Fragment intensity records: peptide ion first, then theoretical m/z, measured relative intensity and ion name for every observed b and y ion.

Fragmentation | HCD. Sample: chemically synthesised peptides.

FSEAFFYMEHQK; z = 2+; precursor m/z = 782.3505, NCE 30
147.11 3 y1
235.11 30 b2
275.17 9 y2
364.15 26 b3
412.23 44 y3
418.19 2 y6++
435.19 33 b4
541.27 18 y4
565.26 3 y8++
582.26 6 b5
600.78 8 y9++
665.30 9 y10++
672.31 40 y5
708.82 10 y11++
709.30 4 b11++
835.38 81 y6
982.45 100 y7
1129.51 78 y8
1200.55 41 y9
1329.59 18 y10
1416.63 8 y11

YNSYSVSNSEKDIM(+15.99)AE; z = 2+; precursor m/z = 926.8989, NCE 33
148.06 13 y1
219.10 12 y2
278.11 100 b2
365.15 56 b3
366.13 22 y3
479.22 3 y4
528.21 2 b4
615.24 4 b5
687.79 2 b12++
714.31 3 b6
722.34 17 y6
851.38 5 y7
938.41 9 y8
1052.46 7 y9
1139.49 20 y10
1238.56 6 y11
1325.59 11 y12
1374.58 11 b12
1487.66 2 b13
1488.65 3 y13
1575.68 2 y14

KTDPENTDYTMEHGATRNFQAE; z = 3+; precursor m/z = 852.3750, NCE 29
148.06 12 y1
219.10 12 y2
230.15 13 b2
286.14 2 b5++
345.18 86 b3
347.16 2 y3
565.77 38 y10++
571.27 4 b5
583.25 6 b10++
630.29 4 y11++
685.32 3 b6
695.81 6 y12++
746.34 6 y13++
764.37 10 y6
781.83 8 b13++
810.34 8 b14++
827.87 19 y14++
845.85 5 b15++
865.42 16 y7
885.38 7 y15++
901.39 18 b8
935.90 10 y16++
936.45 23 y8
992.93 14 y17++
993.47 88 y9
1057.45 9 y18++
1064.45 7 b9
1104.98 9 b19++
1105.97 100 y19++
1130.53 32 y10
1163.49 15 y20++
1165.50 9 b10
1169.01 7 b20++
1214.01 12 y21++
1259.58 14 y11
1296.54 4 b11
1390.62 5 y12
1425.58 7 b12
1491.66 3 y13

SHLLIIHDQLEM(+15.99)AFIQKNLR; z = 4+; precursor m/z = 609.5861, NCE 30
175.12 6 y1
225.10 100 b2
265.67 2 y4++
288.20 3 y2
329.70 3 y5++
338.18 34 b3
386.25 7 y6++
402.25 13 y3
407.75 8 b7++
433.91 1 b11+++
451.27 12 b4
459.78 8 y7++
465.26 10 b8++
482.92 11 b12+++
495.30 2 y8++
506.60 1 b13+++
529.29 12 b9++
530.34 21 y4
564.35 14 b5
568.82 5 y9++
585.84 9 b10++
586.97 18 y14+++
624.66 11 y15+++
633.34 6 y10++
650.36 16 b11++
658.40 46 y5
662.36 12 y16+++
677.43 8 b6
689.88 8 y11++
700.05 23 y17+++
723.87 23 b12++
737.75 42 y18+++
753.91 6 y12++
754.41 5 b19+++
759.39 21 b13++
771.48 25 y6
811.42 15 y13++
832.93 2 b14++
879.95 13 y14++
918.55 7 y7
936.49 6 y15++
989.59 4 y8
993.04 3 y16++
1299.71 2 b11

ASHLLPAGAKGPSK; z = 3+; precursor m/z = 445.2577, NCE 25
147.11 16 y1
159.08 5 b2
234.14 1 y2
258.66 6 y5++
261.66 1 b5++
294.18 5 y6++
296.14 30 b3
310.18 25 b6++
322.69 16 y7++
331.20 4 y3
345.70 6 b7++
358.21 1 y8++
374.21 4 b8++
388.22 27 y4
406.73 100 y9++
409.22 28 b4
409.73 1 b9++
463.28 46 y10++
502.29 1 b11++
516.31 15 y5
519.82 29 y11++
522.30 48 b5
550.81 1 b12++
587.35 6 y6
588.35 24 y12++
594.33 11 b13++
619.36 1 b6
631.86 3 y13++
644.37 42 y7
690.39 4 b7
715.41 15 y8
747.41 7 b8
812.46 23 y9
818.45 11 b9
925.55 1 y10

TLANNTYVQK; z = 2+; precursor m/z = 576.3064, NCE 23
147.11 12 y1
215.14 66 b2
275.17 12 y2
286.18 14 b3
374.24 7 y3
400.22 4 b4
433.72 2 y7++
469.24 18 y8++
514.26 6 b5
525.78 8 y9++
537.30 8 y4
615.31 2 b6
638.35 8 y5
752.39 11 y6
778.37 6 b7
866.44 27 y7
877.44 2 b8
937.47 100 y8

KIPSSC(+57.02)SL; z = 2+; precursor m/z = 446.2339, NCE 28
132.10 31 y1
219.13 37 y2
242.19 35 b2
337.17 2 b6++
339.24 4 b3
379.16 9 y3
380.69 2 b7++
426.27 4 b4
466.20 5 y4
513.30 7 b5
553.23 5 y5
650.28 100 y6
673.33 17 b6
760.37 30 b7
763.37 1 y7

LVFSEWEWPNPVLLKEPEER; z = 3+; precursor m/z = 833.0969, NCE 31
175.12 14 y1
213.16 45 b2
304.16 12 y2
360.23 9 b3
530.26 22 y4
605.35 24 y10++
659.30 16 y5
662.37 9 y11++
710.89 100 y12++
787.39 22 y6
803.93 67 y13++
868.45 33 y14++
900.48 15 y7
961.49 53 y15++
1013.56 21 y8
1026.02 12 y16++
1069.53 24 y17++
1143.07 25 y18++
1209.68 22 y10
1420.78 39 y12

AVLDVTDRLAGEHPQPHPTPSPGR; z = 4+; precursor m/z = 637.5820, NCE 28
171.11 32 b2
175.12 1 y1
257.14 6 y5++
284.20 4 b3
329.19 1 y3
356.19 18 y7++
399.22 6 b4
436.56 3 y12+++
473.25 4 y9++
498.29 1 b5
498.58 2 y14+++
513.28 34 y5
585.80 19 y11++
611.99 6 y17+++
612.98 4 b17+++
614.33 3 y6
650.33 2 y18+++
654.33 5 y12++
679.02 15 b19+++
684.01 16 y19+++
689.36 7 b13++
711.37 13 b20+++
711.38 13 y7
714.37 1 b7
717.03 15 y20+++
747.37 4 y14++
755.38 49 y21+++
782.88 2 y15++
793.07 100 y22+++
801.92 2 b15++
826.09 2 y23+++
839.43 1 y16++
848.44 3 y8
918.97 17 b17++
945.49 4 y9
1240.65 2 b12

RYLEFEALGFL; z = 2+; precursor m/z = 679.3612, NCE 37
132.10 15 y1
279.17 18 y2
562.30 16 b4
709.37 16 b5
838.41 53 b6
909.45 70 b7
1022.53 14 b8
1079.55 100 b9

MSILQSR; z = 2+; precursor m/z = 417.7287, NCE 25
175.12 3 y1
219.08 24 b2
252.15 1 y4++
262.15 7 y2
308.69 6 y5++
332.16 7 b3
352.21 1 y6++
390.21 32 y3
445.25 1 b4
503.29 73 y4
616.38 63 y5
703.41 100 y6